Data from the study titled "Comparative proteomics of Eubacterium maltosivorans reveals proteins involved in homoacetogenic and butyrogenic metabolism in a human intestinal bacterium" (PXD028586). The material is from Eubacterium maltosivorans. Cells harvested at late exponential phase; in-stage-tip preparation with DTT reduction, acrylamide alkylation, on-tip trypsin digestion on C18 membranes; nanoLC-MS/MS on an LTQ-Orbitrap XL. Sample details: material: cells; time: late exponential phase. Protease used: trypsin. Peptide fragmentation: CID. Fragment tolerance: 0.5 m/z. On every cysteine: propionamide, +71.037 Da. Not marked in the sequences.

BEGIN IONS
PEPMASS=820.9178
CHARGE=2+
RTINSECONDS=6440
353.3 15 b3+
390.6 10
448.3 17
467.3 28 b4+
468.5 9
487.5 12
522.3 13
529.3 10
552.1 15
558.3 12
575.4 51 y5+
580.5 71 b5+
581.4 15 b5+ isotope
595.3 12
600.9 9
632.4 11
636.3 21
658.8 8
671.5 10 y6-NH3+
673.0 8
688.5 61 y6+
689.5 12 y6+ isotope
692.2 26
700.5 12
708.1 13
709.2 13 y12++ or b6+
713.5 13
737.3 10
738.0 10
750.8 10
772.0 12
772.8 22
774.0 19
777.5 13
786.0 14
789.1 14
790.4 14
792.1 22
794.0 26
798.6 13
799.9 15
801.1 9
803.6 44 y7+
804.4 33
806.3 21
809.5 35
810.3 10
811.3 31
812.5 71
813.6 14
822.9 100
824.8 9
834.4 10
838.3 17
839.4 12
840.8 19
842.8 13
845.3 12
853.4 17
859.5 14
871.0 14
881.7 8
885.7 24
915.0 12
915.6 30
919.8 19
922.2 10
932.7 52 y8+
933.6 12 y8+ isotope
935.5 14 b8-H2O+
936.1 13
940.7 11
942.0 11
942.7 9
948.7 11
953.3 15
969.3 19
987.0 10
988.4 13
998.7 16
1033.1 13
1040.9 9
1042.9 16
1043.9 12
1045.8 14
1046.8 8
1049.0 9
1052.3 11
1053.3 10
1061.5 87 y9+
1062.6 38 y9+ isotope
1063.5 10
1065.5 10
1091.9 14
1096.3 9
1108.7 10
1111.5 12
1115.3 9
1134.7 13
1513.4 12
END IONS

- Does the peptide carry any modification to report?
  Yes. On the peptide: cyclisation to pyroglutamate on the N-terminus.

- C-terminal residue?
  Lysine, K.

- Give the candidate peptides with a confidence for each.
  {"[Gln->pyro-Glu]-QLQNIEEDIANSRK": "99%"}

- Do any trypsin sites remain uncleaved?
  Yes; the enzyme missed 1, after R13.

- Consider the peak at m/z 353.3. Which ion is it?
  Ion b3+ is the peak at m/z 353.3: the first 3 residues (QLQ), charge 1+.

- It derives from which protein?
  LemA family protein (CPZ25_016500, A0A4P9CB78), residues 123 to 136.